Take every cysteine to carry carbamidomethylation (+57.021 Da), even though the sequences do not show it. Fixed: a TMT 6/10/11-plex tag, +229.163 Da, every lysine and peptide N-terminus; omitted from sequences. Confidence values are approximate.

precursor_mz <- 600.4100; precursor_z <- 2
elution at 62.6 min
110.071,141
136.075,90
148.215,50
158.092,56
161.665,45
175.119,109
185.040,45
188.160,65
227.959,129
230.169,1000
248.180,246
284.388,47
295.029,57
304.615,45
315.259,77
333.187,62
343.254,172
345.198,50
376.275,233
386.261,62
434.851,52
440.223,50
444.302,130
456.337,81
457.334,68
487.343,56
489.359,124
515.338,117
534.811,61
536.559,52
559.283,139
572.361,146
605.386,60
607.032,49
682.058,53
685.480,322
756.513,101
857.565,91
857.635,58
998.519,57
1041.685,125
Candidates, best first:
#1 LTAPVLK (95%)
Modified residues: only the fixed ones; Calculated monoisotopic mass: 1198.8055 Da; Bonds covered: 5 of 6; From protein: Regulator of gene activity (Rga, Q94547); Protein positions: 480-486; Species: Drosophila melanogaster; Observed mass: 1198.805 Da
Peak assignments:
230.17	tag ion
685.48	y4+
376.28	y1+
343.25	b1+
444.30	b2+
489.36	y2+
515.34	b3+
756.51	y5+
857.57	y6+
315.26	a1+
487.34	a3+

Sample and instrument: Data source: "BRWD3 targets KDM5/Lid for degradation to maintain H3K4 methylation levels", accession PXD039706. Organism of origin: Drosophila melanogaster. Experimental condition: material: embryos; time: 18-24 h after egg laying; extract: anti-HA immunoprecipitation; mixed conditions: BRWD3-HA IP and Oregon-R control IP, 3 replicates each. Protease: trypsin. Instrument and fragmentation method: Orbitrap Fusion, HCD.